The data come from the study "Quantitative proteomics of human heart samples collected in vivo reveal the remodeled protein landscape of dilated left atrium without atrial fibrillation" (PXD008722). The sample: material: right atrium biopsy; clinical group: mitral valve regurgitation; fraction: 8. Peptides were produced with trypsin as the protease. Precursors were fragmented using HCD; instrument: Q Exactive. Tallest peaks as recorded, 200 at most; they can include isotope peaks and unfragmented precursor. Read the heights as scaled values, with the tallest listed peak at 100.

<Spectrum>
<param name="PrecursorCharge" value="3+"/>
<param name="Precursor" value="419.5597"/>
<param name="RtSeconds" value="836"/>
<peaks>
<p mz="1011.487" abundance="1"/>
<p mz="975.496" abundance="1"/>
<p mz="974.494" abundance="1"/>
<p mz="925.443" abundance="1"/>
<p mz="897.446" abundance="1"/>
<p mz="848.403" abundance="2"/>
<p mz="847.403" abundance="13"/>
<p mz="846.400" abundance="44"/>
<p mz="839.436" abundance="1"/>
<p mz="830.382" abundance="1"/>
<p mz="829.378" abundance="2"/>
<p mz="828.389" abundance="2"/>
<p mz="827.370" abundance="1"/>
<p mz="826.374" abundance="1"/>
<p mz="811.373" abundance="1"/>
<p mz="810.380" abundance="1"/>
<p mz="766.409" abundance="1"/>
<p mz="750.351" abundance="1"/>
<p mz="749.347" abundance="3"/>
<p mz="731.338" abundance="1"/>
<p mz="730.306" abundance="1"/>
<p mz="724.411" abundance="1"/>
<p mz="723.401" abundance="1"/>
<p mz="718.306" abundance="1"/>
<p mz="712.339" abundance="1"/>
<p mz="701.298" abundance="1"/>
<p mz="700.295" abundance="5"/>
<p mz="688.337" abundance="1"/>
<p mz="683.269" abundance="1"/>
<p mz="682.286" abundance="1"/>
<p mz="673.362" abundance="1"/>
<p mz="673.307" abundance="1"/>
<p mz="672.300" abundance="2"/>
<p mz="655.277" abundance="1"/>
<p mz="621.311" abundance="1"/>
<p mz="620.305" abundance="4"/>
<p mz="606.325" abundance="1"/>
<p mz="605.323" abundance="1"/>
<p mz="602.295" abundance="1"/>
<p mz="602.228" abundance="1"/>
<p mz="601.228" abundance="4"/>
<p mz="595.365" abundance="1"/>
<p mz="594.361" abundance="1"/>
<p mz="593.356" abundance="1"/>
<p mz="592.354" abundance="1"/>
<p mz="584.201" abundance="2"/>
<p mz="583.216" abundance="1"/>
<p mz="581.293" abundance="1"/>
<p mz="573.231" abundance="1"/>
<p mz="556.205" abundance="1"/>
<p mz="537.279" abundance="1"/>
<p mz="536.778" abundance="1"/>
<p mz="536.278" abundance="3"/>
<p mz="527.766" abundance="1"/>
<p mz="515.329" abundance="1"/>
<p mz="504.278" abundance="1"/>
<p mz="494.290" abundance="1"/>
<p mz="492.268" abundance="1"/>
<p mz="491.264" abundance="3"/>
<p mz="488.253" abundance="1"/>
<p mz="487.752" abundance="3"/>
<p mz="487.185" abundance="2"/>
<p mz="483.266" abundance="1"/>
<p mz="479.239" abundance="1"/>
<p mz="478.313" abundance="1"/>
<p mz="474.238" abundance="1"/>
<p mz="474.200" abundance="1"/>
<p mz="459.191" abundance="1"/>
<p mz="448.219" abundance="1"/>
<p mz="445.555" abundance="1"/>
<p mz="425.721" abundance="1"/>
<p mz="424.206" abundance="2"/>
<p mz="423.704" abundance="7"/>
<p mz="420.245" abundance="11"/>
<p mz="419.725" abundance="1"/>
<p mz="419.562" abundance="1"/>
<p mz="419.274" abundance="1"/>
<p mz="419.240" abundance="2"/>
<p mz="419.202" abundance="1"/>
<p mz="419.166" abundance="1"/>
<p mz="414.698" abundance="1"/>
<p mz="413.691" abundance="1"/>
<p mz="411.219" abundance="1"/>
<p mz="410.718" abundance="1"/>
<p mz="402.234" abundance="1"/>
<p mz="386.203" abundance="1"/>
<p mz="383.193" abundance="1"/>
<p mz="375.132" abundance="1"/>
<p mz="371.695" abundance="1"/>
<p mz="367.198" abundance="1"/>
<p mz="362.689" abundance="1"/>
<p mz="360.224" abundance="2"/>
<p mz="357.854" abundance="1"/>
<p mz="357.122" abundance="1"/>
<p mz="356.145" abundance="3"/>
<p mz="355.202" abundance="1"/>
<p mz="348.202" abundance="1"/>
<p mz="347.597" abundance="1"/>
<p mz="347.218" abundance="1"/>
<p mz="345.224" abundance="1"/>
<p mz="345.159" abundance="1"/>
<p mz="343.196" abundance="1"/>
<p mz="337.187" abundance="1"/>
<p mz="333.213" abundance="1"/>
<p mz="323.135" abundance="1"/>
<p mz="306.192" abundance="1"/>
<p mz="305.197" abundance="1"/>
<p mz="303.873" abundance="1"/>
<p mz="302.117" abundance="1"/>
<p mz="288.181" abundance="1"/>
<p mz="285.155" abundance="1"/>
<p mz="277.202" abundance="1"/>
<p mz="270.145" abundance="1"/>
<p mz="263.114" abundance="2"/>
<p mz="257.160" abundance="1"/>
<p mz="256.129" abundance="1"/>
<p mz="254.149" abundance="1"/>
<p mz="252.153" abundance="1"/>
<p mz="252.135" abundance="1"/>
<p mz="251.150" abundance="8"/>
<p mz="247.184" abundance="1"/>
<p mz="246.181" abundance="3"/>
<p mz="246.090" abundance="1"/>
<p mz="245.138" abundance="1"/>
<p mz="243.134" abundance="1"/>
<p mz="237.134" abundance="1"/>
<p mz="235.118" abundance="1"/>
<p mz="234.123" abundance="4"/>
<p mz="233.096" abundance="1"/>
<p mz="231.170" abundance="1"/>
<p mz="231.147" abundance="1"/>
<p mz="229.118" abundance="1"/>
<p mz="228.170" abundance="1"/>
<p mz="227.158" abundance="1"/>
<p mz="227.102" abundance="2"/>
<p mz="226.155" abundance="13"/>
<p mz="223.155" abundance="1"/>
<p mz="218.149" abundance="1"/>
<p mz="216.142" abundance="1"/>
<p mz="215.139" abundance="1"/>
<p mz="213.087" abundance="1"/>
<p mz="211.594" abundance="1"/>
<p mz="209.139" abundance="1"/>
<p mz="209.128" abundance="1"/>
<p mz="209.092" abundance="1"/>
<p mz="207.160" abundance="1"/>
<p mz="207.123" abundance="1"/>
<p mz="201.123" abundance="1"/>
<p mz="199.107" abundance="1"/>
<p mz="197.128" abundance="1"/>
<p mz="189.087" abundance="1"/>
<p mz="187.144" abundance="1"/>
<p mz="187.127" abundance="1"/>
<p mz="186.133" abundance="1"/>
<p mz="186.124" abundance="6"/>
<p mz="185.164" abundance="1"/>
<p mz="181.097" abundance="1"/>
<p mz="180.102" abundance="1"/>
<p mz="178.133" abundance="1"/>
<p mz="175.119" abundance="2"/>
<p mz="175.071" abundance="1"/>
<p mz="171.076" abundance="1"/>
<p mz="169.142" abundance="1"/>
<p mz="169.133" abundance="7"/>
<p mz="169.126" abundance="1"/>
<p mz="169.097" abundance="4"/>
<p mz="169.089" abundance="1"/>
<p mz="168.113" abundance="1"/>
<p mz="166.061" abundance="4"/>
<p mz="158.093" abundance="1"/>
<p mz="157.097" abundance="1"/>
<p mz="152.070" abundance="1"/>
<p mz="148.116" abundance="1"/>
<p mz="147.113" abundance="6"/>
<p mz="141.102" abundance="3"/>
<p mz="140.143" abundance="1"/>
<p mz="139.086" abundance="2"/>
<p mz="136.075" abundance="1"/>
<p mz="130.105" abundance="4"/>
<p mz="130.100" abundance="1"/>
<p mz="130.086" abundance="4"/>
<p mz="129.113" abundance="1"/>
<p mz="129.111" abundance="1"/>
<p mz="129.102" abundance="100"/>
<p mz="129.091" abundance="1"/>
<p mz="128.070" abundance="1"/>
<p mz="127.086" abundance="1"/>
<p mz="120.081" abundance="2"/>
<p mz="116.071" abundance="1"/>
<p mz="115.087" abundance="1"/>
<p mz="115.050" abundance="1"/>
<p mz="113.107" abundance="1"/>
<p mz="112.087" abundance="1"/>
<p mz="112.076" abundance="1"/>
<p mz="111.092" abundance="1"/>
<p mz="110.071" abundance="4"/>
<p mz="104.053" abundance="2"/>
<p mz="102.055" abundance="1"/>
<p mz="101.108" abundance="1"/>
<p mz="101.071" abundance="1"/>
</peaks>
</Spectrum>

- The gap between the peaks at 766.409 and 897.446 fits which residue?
  That is a gap of 131.037, so it matches methionine (M) (residue mass 131.040).

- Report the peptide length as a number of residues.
  It has 11 residues.

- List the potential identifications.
  GKPKPEEMNVK - 99%

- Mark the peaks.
  101.108 → immonium K
102.055 → immonium E
104.053 → immonium M
129.102 → y1-H2O
130.086 → y1-NH3
147.113 → y1
148.116 → y1 M+1
168.113 → b2-H2O
169.097 → b2-NH3
186.124 → b2
187.127 → b2 M+1
228.170 → y2-H2O
246.181 → y2
247.184 → y2 M+1
343.196 → y3-NH3
345.159 → internal MNV
356.145 → internal PEE
357.122 → internal EMN-H2O
357.854 → y9^3
360.224 → y3
375.132 → internal EMN
414.698 → y7-H2O^2
419.562 → precursor^3
423.704 → y7^2
424.206 → y7^2 M+1
474.200 → internal EMNV
474.238 → y4-NH3
479.239 → y8-NH3^2
487.185 → internal PEEM
487.752 → y8^2
488.253 → y8^2 M+1
491.264 → y4
492.268 → y4 M+1
527.766 → y9-NH3^2
536.278 → y9^2
536.778 → y9^2 M+1
537.279 → y9^2 M+2
581.293 → internal PKPEE
601.228 → internal PEEMN
602.228 → internal PEEMN M+1
602.295 → y5-H2O
620.305 → y5
621.311 → y5 M+1
700.295 → internal PEEMNV
701.298 → internal PEEMNV M+1
731.338 → y6-H2O
749.347 → y6
750.351 → y6 M+1
766.409 → b7
828.389 → y7-H2O
829.378 → y7-NH3
830.382 → y7-NH3 M+1
846.400 → y7
847.403 → y7 M+1
848.403 → y7 M+2
897.446 → b8
974.494 → y8
975.496 → y8 M+1
1011.487 → b9